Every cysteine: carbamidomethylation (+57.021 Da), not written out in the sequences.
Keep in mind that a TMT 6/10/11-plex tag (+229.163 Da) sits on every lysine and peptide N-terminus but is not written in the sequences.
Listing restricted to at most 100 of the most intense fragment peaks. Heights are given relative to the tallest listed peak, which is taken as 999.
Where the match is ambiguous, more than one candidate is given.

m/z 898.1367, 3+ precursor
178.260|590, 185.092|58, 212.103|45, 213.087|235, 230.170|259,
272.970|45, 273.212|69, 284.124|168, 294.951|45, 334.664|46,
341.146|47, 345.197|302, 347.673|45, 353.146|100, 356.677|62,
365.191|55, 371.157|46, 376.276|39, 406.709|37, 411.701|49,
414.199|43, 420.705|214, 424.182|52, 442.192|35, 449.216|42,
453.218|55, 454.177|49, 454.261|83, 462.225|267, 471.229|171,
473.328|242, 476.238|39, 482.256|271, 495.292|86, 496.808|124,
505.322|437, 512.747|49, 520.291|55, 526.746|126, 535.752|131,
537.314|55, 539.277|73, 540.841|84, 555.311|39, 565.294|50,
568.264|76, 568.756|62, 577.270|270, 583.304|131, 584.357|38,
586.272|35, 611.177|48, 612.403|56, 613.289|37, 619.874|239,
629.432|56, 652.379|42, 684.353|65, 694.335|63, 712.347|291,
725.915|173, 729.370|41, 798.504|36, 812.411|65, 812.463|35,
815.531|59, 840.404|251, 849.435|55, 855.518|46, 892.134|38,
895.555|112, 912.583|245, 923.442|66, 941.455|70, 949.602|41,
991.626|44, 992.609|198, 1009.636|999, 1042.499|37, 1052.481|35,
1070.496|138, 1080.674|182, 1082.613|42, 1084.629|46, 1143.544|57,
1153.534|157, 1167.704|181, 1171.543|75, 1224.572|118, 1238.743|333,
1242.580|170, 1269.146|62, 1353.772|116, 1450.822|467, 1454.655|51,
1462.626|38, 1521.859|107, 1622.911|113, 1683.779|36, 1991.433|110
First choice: DHTEQTETAPDASAPPSVRPK
How sure: 0.99
Molecular formula: C109[13C]8H188N30[15N]2O40
Calculated monoisotopic mass: 2691.3870 Da
Mass error: +0.5 ppm
Cleavages seen: 19 of 20
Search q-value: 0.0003
Residues the ladder does not order: S17-V18
Assignments: internal-PS 185.092; internal-PD 213.087; whole tag 230.170; internal-APD 284.124; b1 345.197; b4-H2O 2+ 347.673; b4 2+ 356.677; internal-PDAS 371.157; y1 376.276; b5-H2O 2+ 411.701; b5 2+ 420.705; internal-PDASA 442.192; a2 454.261; b6-H2O 2+ 462.225; b6 2+ 471.229; y2 473.328; b2 482.256; y7-NH3 2+ 496.808; y7 2+ 505.322; b7-H2O 2+ 526.746; b7 2+ 535.752; internal-PPSVR 537.314; y8 2+ 540.841; a3 555.311; b3-H2O 565.294; b8-H2O 2+ 577.270; b3 583.304; y9 2+ 584.357; b8 2+ 586.272; y3-NH3 612.403; y10 2+ 619.874; y3 629.432; a4 684.353; b4-H2O 694.335; b4 712.347; y12 2+ 725.915; y5-NH3 798.504; a5 812.411; y5 815.531; b5 840.404; precursor-H2O 3+ 892.134; y6-NH3 895.555; y6 912.583; b6-H2O 923.442; b6 941.455; y7-H2O 991.626; y7-NH3 992.609; y7 1009.636; a7 1042.499; b7-H2O 1052.481; b7 1070.496; y8 1080.674; a8 1143.544; b8-H2O 1153.534; y9 1167.704; b8 1171.543; b9-H2O 1224.572; y10 1238.743; b9 1242.580; y11 1353.772; y12 1450.822; b11 1454.655; y13 1521.859; y14 1622.911; b14 1683.779

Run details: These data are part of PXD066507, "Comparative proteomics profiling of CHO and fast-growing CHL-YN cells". The sample was obtained from Cricetulus griseus. The proteins were cleaved with trypsin. The mass spectrometer used was Orbitrap Fusion Lumos, with HCD as the fragmentation method.